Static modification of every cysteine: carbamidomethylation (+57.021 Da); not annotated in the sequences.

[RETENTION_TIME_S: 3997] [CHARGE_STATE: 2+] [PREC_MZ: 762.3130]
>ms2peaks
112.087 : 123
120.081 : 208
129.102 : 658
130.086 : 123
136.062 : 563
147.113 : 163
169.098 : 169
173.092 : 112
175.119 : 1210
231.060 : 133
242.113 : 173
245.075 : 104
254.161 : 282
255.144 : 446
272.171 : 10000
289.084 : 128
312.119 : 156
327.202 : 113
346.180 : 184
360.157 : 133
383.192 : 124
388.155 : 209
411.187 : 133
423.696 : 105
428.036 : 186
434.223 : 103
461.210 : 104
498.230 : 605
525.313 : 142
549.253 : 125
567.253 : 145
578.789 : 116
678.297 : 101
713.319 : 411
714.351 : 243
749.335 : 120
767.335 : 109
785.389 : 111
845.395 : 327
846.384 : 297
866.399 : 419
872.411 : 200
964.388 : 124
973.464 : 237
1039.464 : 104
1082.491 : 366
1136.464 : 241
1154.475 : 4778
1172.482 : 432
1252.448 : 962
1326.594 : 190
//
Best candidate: [Acetyl]-MDVAES[Phospho]PERDPR
ID confidence: fairly high
Other candidates: none found
Molecular formula: C58H95N18O26PS | Error: -0.6 ppm | Cleavages seen: 4 of 11 | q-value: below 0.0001 | Neutral mass: 1522.611 Da | Order not shown by the fragments: M1-D2, A4-D10
Assignments:
112.087 R-NH3 immonium
175.119 y1
254.161 y2-H2O
255.144 y2-NH3
272.171 y2
289.084 b2
360.157 a3
388.155 b3
498.230 int. PERD
713.319 p-H3PO4 2+
1136.464 y9
1154.475 b10-H3PO4
1252.448 b10

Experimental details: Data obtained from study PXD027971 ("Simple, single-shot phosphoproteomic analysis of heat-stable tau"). The study's record names Macaca mulatta and Rattus norvegicus. Conditions of this sample: material: dorsolateral prefrontal cortex; time: 28.6 years of age; age group: aged; extract: heat-stable fraction, TiO2 phosphopeptide enrichment. Peptides were produced with trypsin as the protease. Run on Q Exactive.